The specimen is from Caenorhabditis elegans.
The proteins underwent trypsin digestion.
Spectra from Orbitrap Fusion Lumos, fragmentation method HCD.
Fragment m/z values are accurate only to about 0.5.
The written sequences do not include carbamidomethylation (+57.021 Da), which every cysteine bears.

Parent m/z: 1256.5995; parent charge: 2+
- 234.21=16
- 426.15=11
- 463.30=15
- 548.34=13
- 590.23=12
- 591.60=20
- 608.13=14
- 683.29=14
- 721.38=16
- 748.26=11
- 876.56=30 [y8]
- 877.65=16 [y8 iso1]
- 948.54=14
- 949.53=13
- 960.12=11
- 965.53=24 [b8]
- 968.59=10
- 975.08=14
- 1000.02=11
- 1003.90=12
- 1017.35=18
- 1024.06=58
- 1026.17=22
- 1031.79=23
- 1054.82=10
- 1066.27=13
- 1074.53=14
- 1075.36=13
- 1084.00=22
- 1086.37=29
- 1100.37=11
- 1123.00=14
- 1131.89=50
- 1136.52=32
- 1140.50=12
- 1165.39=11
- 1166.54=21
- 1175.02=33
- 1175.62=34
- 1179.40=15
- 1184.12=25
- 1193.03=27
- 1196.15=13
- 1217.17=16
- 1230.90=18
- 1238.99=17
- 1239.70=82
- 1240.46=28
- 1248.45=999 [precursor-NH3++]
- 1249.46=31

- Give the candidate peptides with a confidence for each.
  QLTHQLEDAEERADQAENSLSK
Reliability: very strong, 99%

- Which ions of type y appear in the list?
  y8.

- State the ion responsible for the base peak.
  m/z 1248.45 is identified as precursor-NH3++, representing the whole peptide after loss of ammonia.

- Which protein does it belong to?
  Myosin-4 (unc-54, P02566), residues 1907 to 1928.